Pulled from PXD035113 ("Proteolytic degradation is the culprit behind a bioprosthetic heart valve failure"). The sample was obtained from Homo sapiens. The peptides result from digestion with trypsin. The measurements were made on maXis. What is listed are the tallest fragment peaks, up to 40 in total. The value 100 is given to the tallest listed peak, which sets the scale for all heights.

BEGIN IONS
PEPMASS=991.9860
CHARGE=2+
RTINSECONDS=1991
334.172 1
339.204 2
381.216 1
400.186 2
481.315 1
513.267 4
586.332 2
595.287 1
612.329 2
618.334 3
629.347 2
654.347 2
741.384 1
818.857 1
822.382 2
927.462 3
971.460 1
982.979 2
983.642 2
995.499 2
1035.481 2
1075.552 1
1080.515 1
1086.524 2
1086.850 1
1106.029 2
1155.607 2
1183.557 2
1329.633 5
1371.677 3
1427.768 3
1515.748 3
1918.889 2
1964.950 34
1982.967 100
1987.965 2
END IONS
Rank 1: EPIQSVFFFSGDKYYR
Match probability: 0.90
Other candidates: n/a
PTMs: none | Calculated mass: 1981.9574 Da | Share of listed intensity explained: 60% | Bonds covered: 6 of 15 | From protein: Vitronectin (VTN, P04004) | Protein's organism: Homo sapiens | Residues whose order the peaks leave open: P2-I3, S5-V6, F9-D12, K13-R16
Identified fragments:
629.35 → y(4)
1035.48 → y(8)
1329.63 → y(10)
1515.75 → y(12)
822.38 → y(13)++
927.46 → y(15)++
654.35 → b(6)
982.98 → p-H2O++
1982.97 → p